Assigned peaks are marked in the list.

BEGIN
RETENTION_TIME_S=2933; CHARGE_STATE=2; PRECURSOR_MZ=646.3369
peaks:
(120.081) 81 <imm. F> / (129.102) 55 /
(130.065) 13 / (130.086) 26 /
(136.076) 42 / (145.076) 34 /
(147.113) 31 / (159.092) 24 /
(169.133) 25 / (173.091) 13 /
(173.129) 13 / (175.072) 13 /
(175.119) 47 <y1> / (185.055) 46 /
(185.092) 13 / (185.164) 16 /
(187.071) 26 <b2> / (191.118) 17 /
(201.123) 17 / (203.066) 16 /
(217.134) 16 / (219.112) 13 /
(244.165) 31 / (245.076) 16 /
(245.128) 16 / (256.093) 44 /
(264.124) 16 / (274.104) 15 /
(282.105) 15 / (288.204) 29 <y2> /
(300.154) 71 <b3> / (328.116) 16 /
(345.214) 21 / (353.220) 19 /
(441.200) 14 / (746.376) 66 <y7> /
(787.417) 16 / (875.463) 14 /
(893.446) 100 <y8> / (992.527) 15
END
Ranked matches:
#1 ADLVFGSNAELR - 0.99
Precursor mass error: +1.9 ppm | Share of listed intensity explained: 37% | Cleavages seen: 6 of 11 | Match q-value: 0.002 | Order not fixed by the main ion series: A1-D2, G6-E10

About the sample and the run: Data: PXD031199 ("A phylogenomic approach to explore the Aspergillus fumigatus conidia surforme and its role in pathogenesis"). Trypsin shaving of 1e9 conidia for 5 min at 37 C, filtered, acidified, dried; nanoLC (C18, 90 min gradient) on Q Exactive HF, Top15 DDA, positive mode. Recorded for this sample: material: conidial surface peptides (trypsin shaving); medium: potato dextrose agar. Enzyme used for proteolysis: trypsin. Acquisition instrument: Q Exactive HF.